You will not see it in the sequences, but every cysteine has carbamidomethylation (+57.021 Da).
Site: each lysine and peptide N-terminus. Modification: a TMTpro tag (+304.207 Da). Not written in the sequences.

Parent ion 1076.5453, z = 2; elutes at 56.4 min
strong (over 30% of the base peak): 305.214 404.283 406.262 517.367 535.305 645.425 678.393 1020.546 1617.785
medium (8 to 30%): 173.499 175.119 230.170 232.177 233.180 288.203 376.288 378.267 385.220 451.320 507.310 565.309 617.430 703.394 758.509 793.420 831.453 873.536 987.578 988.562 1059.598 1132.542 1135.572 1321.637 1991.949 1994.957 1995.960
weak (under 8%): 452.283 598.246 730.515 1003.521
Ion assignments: 175.119 y1, 288.203 y2, 565.309 y4, 678.393 y5, 793.420 y6, 1020.546 y8, 1135.572 y9, 1321.637 y11, 1617.785 y14, 406.262 b1, 535.305 b2, 703.394 b4, 831.453 b5, 1132.542 b8, 385.220 y3-NH3, 1003.521 y8-NH3, 378.267 a1, 507.310 a2, 598.246 internal-PAQGED, 305.214 cleaved tag
Top candidate: TEPAQGEDQVDIYNLR, probability 99%
Mods: only the fixed ones; Formula: C86[13C]7H147N23[15N]2O33; Calculated monoisotopic mass: 2151.0769 Da; Matched intensity: 52%; Observed mass: 2151.076 Da

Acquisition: Sample from Rattus norvegicus. The sample: material: whole brain. Digest: trypsin. MS instrument: Orbitrap Fusion | fragmentation: HCD.